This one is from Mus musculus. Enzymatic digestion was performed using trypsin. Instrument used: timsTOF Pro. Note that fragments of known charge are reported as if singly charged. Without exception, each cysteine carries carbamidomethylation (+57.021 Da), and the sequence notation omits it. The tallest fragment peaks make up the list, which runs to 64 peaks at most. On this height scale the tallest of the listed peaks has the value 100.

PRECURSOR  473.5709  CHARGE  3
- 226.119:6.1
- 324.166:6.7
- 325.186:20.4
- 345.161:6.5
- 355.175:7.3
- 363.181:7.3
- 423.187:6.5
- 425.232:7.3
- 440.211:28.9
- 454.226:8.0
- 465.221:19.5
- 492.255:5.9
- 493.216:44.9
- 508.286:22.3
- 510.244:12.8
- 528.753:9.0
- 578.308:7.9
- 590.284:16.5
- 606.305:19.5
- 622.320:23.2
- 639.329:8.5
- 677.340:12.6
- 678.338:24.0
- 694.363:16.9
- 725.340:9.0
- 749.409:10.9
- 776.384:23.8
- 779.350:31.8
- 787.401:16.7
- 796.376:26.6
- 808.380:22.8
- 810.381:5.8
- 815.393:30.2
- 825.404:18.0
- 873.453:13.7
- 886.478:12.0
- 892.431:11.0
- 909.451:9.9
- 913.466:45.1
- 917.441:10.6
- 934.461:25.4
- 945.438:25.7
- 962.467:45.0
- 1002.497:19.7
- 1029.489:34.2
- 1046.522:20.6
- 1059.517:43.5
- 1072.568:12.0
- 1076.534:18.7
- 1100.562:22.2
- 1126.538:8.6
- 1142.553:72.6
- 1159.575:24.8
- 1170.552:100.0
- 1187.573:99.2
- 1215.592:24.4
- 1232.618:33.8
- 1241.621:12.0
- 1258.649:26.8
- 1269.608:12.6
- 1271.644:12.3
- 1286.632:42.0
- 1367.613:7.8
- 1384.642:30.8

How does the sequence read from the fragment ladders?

The precursor's neutral mass is 1417.691 Da, given m/z 473.5709 and charge 3+.

y ladder from the C-terminus, baseline water + proton = 19.018:
y? 725.340: +706.322 = an unassigned stretch
y? 796.376: +71.036 = A
y? 909.451: +113.075 = L/I
y? 1046.522: +137.071 = H
y? 1232.618: +186.096 = a mass that would fit W, or S + V
MH+ exceeds the last y ion by 186.08, corresponding to W

The b series is read from the N-terminus and starts from a proton (1.007):
b? 510.244: +509.237 = an unassigned stretch
b? 694.363: +184.119 = a mass that would fit A + L/I
b? 825.404: +131.041 = M
b? 962.467: +137.063 = H
b? 1059.517: +97.050 = P
b? 1187.573: +128.056 = Q
b? 1286.632: +99.059 = V
What is left from the last b ion to MH+ less water: 114.06 = N

What the steps support is W(186.096 Da)HLAMHPQVN; they leave the rest open. Leu and Ile weigh the same, so both are written L.

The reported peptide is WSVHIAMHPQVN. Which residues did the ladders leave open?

The gap of 186.096 is SV, calculated 186.100.
Its calculated mass is 1417.692 Da, and the precursor gives 1417.691.

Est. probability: 99%
Peak annotations:
- 725.340: y6
- 796.376: y7
- 909.451: y8
- 1046.522: y9
- 1232.618: y11
- 510.244: b4
- 694.363: b6
- 825.404: b7
- 962.467: b8
- 1059.517: b9
- 1187.573: b10
- 1286.632: b11
- 440.211: y4-NH3
- 779.350: y7-NH3
- 892.431: y8-NH3
- 1029.489: y9-NH3
- 1215.592: y11-NH3
- 355.175: b3-H2O
- 1170.552: b10-NH3
- 1269.608: b11-NH3
- 1159.575: a10
- 1258.649: a11
- 226.119: internal PQ
- 324.166: internal SVH
- 325.186: internal PQV